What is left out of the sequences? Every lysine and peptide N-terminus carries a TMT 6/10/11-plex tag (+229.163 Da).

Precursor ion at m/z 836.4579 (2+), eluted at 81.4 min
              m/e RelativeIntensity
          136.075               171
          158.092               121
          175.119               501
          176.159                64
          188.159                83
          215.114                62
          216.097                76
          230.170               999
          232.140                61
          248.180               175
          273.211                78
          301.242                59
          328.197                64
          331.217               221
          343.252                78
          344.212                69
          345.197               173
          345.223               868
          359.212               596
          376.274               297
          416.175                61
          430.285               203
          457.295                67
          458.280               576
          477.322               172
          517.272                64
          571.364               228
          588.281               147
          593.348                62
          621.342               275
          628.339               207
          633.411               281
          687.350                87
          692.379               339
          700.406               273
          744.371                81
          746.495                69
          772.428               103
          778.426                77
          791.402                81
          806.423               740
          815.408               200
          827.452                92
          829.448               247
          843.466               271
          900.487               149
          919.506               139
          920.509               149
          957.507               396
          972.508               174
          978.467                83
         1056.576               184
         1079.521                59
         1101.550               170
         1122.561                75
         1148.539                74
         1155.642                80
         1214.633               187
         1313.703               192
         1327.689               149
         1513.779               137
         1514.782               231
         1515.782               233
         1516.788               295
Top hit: EVLEEAGVVGDLGR
Match probability: 0.99
PTMs: only the fixed ones; Precursor mass error: -1.8 ppm; Backbone bonds with an ion: 12 of 13; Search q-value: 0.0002; Measured neutral mass: 1670.901 Da; Order not fixed by the main ion series: G10-D11
Peak annotations: 158.092 [y(1)-NH3], 175.119 [y(1)], 215.114 [y(2)-NH3], 230.170 [cleaved tag], 232.140 [y(2)], 328.197 [y(3)-NH3], 331.217 [a(1)], 345.223 [y(3)], 359.212 [b(1)], 430.285 [a(2)], 458.280 [b(2)], 517.272 [y(5)], 571.364 [b(3)], 700.406 [b(4)], 772.428 [y(8)], 827.452 [p-H2O^2+], 829.448 [b(5)], 843.466 [y(9)], 900.487 [b(6)], 957.507 [b(7)], 972.508 [y(10)], 1056.576 [b(8)], 1101.550 [y(11)], 1155.642 [b(9)], 1214.633 [y(12)], 1313.703 [y(13)], 1327.689 [b(11)]

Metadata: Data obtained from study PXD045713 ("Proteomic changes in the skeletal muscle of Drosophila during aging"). Sampled organism(s): Drosophila melanogaster. The sample: run type: fraction series; strain: w1118; material: thorax (skeletal muscle), male; mixed conditions: age 1 week and 8 weeks; fraction: 2. Proteins were cut into peptides with trypsin. Instrument and fragmentation method: Orbitrap Fusion, HCD.